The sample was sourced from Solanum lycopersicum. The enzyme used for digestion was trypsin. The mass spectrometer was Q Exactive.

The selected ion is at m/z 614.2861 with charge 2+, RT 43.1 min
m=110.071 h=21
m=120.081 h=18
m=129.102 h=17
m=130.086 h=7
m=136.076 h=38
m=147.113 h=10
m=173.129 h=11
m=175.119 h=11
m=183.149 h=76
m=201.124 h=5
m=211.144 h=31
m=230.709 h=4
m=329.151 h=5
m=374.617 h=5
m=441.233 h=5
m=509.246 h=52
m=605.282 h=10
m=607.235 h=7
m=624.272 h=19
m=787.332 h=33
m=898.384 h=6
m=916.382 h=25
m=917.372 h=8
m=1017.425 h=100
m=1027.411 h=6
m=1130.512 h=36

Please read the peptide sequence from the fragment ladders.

Precursor m/z 614.2861, charge 2+, neutral mass 1226.558 Da.

y ladder, starting at 19.018 for water plus a proton, read from the C-terminus:
y1 175.119: +156.101 = R
y(n) 509.246: +334.127 = unidentified residues
y(n) 624.272: +115.026 = D
y(n) 787.332: +163.060 = Y
y(n) 916.382: +129.050 = E
y(n) 1017.425: +101.043 = T
y(n) 1130.512: +113.087 = L/I
Remainder from the last y ion to MH+: 97.05 = P

From the N-terminus, the b series, with one proton (1.007) as its origin:
b2 211.144: +210.137 = a gap that may be L/I + P (this step gives no order)
b4 441.233: +230.089 = a gap that may be E + T, or M + V (this step gives no order)

Partial sequence: PLTEYD(334.127 Da)R. Leu and Ile weigh the same, so both are written L.

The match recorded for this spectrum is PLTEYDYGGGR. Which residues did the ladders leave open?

- YGGG: calculated 334.128, observed 334.127
Whole peptide: calculated 1226.557 Da, measured 1226.558.

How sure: 99%
Peak assignments:
ion	m/z
y9	1017.425
a2	183.149
y5	509.246
imm Y	136.076
y10	1130.512
y7	787.332
b2	211.144
y8	916.382
y6	624.272
y1	175.119
precursor-H2O++	605.282
b4	441.233
y4-NH3	329.151